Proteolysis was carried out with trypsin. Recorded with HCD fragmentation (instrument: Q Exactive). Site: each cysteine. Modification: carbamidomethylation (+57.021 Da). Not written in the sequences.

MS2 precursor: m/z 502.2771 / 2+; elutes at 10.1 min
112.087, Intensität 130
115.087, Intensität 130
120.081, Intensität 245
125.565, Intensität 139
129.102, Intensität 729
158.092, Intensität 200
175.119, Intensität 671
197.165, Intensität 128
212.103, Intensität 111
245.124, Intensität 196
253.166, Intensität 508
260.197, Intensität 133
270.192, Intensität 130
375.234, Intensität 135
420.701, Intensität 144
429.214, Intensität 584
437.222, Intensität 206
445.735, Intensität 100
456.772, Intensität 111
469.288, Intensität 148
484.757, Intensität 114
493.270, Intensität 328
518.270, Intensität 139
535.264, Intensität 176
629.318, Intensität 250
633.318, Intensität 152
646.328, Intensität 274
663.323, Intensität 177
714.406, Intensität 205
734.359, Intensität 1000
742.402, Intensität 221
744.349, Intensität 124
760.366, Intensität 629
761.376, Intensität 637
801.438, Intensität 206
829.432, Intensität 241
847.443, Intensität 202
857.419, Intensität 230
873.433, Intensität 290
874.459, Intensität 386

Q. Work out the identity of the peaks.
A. {"175.119": "y1", "375.234": "y3", "535.264": "y4", "663.323": "y5", "734.359": "y6", "445.735": "y7²⁺", "270.192": "b2", "469.288": "b4", "629.318": "b5", "742.402": "b6", "829.432": "b7", "158.092": "y1-NH3", "245.124": "y2-NH3", "873.433": "y7-NH3", "437.222": "y7-NH3²⁺", "253.166": "b2-NH3", "714.406": "a6", "801.438": "a7", "493.270": "prec-H2O²⁺", "112.087": "immonium R-NH3"}

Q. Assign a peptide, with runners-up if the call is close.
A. LRAQCLSR (almost certain, 99%)
Probably mixed in: FPNQNQTR/2 at m/z 502.75, with y4 518.270, y5 646.328, y6 760.366, y7 857.419